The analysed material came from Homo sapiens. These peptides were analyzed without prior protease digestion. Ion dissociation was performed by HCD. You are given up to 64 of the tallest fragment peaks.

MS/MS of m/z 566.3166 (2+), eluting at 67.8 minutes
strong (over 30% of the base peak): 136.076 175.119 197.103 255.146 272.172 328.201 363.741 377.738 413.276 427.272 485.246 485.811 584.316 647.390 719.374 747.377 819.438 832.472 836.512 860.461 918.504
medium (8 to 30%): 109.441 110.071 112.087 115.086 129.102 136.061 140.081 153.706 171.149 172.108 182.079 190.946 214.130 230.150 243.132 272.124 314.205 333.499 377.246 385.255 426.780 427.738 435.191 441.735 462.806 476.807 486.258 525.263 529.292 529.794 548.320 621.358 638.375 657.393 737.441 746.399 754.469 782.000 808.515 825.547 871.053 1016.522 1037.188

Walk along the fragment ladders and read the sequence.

Neutral precursor mass: 1130.619 Da, from m/z 566.3166 at charge 2+.

y ions: C-terminus first, starting mass water plus a proton (19.018):
y1 175.119: +156.101 = R
y2 272.172: +97.053 = P
y3 385.255: +113.083 = L/I
y4 548.320: +163.065 = Y
y5 647.390: +99.070 = V
y7 819.438: +172.048 = a mass that would fit D + G
y8 918.504: +99.066 = V
From the final y ion to the whole peptide (MH+): 213.12 = a mass that would fit G + R, or N + V

b series, N-terminal end first, starting from the mass of a proton (1.007):
b2 214.130: +213.123 = a mass that would fit G + R, or N + V
b? 485.246: +271.116 = a mass that would fit D + R
b? 584.316: +99.070 = V
b? 747.377: +163.061 = Y
b? 860.461: +113.084 = L/I
Beyond the last b ion, up to the whole peptide (MH+, less water): 253.15 = a mass that would fit P + R

These steps get as far as {213.123}V{172.048}VYLPR, leaving the gaps open. I and L are not distinguished.

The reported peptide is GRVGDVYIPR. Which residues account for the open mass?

213.123: GR, 213.123 by calculation
172.048: GD, 172.048 by calculation
Peptide mass: 1130.620 Da (calculated).

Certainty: 99%
Interpreted peaks: immonium R-NH3 = 112.09, immonium Y = 136.08, y1 = 175.12, b2-NH3 = 197.10, b2 = 214.13, y2-NH3 = 255.15, internal-VGD = 272.12, y2 = 272.17, y3 = 385.26, b5 = 485.25, y9-NH3^2 = 529.29, y9-NH3^2 iso1 = 529.79, y4 = 548.32, b6 = 584.32, y5 = 647.39, b7 = 747.38, y7 = 819.44, a8 = 832.47, b8 = 860.46, y8 = 918.50